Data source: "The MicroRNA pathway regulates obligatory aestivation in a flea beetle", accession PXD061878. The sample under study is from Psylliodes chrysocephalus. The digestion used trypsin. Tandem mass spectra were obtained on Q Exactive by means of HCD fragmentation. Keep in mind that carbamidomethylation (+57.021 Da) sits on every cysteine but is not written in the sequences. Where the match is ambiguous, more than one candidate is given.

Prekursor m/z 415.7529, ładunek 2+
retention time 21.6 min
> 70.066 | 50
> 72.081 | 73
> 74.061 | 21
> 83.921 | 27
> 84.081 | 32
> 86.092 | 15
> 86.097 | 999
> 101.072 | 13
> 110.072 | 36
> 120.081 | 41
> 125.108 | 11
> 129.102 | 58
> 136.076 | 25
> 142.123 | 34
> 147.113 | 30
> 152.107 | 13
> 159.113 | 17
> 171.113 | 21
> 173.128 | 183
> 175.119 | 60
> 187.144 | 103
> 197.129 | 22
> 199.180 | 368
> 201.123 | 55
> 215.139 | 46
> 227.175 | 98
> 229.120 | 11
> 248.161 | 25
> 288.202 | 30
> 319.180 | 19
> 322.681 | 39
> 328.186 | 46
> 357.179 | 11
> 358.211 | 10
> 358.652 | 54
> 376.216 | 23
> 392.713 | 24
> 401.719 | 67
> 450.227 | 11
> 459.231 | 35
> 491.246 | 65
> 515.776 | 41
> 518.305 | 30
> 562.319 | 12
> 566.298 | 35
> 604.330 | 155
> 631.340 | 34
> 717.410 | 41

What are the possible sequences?
ILIDQTK
Reliability: firm, 99%

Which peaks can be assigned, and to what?
ion	m/z
imm. T	74.061
imm. K-NH3	84.081
imm. L/I	86.097
imm. Q	101.072
y1-H2O	129.102
y1	147.113
a2	199.180
int ID-CO	201.123
b2	227.175
int ID	229.120
y2	248.161
int IDQ	357.179
y3-H2O	358.211
y3	376.216
y4	491.246
y5	604.330
y6	717.410

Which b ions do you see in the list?
b2.

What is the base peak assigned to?
Peak m/z 86.097 -> imm. L/I: the immonium ion of leucine or isoleucine.

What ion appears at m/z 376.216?
You are looking at y3 at m/z 376.216, which corresponds to the last 3 residues (QTK), charge 1+.